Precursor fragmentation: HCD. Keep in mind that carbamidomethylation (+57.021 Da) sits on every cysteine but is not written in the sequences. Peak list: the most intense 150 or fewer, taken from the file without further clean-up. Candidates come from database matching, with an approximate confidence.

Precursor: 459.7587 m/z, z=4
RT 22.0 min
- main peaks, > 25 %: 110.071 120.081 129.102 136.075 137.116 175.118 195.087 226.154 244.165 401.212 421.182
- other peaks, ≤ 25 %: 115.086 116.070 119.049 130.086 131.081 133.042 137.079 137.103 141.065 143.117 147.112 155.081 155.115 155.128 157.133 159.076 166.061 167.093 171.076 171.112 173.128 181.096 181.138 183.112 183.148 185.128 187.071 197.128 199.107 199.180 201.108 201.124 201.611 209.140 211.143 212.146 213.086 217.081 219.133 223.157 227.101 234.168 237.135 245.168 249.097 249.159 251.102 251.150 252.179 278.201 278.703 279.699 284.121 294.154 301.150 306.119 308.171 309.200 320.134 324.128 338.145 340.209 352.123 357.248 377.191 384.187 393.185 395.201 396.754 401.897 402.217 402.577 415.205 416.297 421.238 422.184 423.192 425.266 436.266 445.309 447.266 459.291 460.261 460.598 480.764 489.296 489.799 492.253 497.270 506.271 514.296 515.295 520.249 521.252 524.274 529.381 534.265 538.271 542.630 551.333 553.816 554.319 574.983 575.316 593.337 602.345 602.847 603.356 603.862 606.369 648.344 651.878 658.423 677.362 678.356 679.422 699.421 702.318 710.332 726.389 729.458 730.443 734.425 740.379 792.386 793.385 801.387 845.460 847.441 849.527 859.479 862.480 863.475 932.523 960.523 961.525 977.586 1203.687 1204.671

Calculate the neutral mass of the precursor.
1835.006 Da, obtained as 4 × (m/z − 1.00728).

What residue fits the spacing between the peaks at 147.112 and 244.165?
Measured gap 97.053 versus residue mass 97.053: a match to proline (P).

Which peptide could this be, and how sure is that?
LPEGHVPEGAGLKGHLPK, probability 98%

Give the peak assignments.
147.11 = y1+ | 244.17 = y2+ | 357.25 = y3+ | 551.33 = y5+ | 679.42 = y6+ | 396.75 = y7++ | 849.53 = y8+ | 425.27 = y8++ | 977.59 = y10+ | 489.30 = y10++ | 553.82 = y11++ | 1203.69 = y12+ | 602.35 = y12++ | 401.90 = y12+++ | 651.88 = y13++ | 542.63 = y16+++ | 574.98 = y17+++ | 211.14 = b2+ | 534.27 = b5+ | 740.38 = b15++ | 845.46 = b17++ | 129.10 = y1-H2O+ | 130.09 = y1-NH3+ | 226.15 = y2-H2O+ | 593.34 = y12-H2O++ | 183.15 = a2+ | 506.27 = a5+ | 284.12 = internal PEG | 294.15 = internal GHV | 306.12 = internal EGH-H2O | 308.17 = internal GHL | 324.13 = internal EGH | 421.18 = internal PEGH | 436.27 = internal LKGH | 520.25 = internal PEGHV | 110.07 = immonium H | 245.17 = y2+ iso1 | 422.18 = internal PEGH iso1 | 489.80 = y10++ iso1 | 521.25 = internal PEGHV iso1 | 554.32 = y11++ iso1 | 575.32 = y17+++ iso1 | 602.85 = y12++ iso1